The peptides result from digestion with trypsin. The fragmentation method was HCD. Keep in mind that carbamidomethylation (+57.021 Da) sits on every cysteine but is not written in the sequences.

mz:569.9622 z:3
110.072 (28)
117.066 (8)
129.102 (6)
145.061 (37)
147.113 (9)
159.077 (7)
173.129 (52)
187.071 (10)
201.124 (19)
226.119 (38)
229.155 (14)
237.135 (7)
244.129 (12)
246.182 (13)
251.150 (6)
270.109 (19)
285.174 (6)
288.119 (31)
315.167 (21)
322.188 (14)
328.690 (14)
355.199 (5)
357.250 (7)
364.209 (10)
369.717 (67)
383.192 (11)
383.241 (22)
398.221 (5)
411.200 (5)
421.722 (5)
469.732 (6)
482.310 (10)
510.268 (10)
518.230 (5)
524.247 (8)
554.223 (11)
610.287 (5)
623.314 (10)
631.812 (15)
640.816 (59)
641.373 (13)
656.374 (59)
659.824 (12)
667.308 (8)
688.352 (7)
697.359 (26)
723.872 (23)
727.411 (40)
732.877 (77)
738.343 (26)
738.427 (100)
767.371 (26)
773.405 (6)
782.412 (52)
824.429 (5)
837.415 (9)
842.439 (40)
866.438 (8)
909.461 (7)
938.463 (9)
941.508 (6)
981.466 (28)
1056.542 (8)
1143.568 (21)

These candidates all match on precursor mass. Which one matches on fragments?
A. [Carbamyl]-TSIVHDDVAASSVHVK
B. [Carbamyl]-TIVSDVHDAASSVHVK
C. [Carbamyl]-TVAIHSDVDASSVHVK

C
Matched b and y ions: 12 for A, 12 for B and 24 for C.

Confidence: very high
Fragment matches:
- 110.072: immonium H
- 117.066: a1
- 129.102: y1-H2O
- 145.061: b1
- 147.113: y1
- 159.077: int AS
- 187.071: int DA
- 226.119: b2-H2O
- 229.155: y2-NH3
- 237.135: int VH
- 244.129: b2
- 246.182: y2
- 251.150: int IH
- 285.174: y5^2+
- 315.167: b3
- 322.188: int AIH
- 328.690: y6^2+
- 364.209: y7^2+
- 383.241: y3
- 411.200: int SSVH
- 421.722: y8^2+
- 482.310: y4
- 631.812: y12-H2O^2+
- 640.816: y12^2+
- 656.374: y6
- 688.352: y13-H2O^2+
- 697.359: y13^2+
- 723.872: y14-H2O^2+
- 727.411: y7
- 732.877: y14^2+
- 767.371: b7
- 773.405: y15-H2O^2+
- 782.412: y15^2+
- 824.429: y8-H2O
- 842.439: y8
- 866.438: b8
- 941.508: y9
- 981.466: b9
- 1056.542: y10
- 1143.568: y11